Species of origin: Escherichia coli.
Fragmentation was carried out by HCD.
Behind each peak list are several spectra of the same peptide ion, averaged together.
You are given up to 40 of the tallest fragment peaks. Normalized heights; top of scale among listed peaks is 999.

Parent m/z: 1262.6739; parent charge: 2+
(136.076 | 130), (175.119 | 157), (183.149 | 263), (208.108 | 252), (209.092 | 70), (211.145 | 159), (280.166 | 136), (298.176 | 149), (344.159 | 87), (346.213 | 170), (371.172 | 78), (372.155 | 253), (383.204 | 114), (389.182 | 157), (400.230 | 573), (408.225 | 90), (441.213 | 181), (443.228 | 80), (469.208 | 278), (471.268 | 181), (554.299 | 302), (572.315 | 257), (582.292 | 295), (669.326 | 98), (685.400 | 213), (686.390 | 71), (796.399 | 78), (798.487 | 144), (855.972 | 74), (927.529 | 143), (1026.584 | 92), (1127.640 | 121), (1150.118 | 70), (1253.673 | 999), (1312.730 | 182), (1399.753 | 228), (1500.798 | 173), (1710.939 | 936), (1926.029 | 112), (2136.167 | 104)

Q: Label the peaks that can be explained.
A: y1 175.119, y4 400.230, y5 471.268, y6 572.315, y7 685.400, y8 798.487, y9 927.529, y11 1127.640, y13 1312.730, y14 1399.753, y15 1500.798, y17 1710.939, y17(2+) 855.972, y19 1926.029, y21 2136.167, y22(2+) 1150.118, b3 389.182, y4-NH3 383.204, y6-H2O 554.299, b2-H2O 208.108, b2-NH3 209.092, b3-H2O 371.172, b3-NH3 372.155, b4-NH3 469.208, b5-NH3 582.292, b6-NH3 669.326, b7-H2O 796.399, precursor-H2O(2+) 1253.673, int PL-CO 183.149, int PL 211.145, int PLS-H2O 280.166, int PLS 298.176, immonium Y 136.076

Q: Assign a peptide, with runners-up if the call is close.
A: QPYPLSQPLTSGQTVEIITAPGAR, 99%

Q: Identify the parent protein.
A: Bifunctional (p)ppGpp synthase/hydrolase SpoT (spoT, P0AG24), residues 429 to 452.

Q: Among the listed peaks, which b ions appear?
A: b3.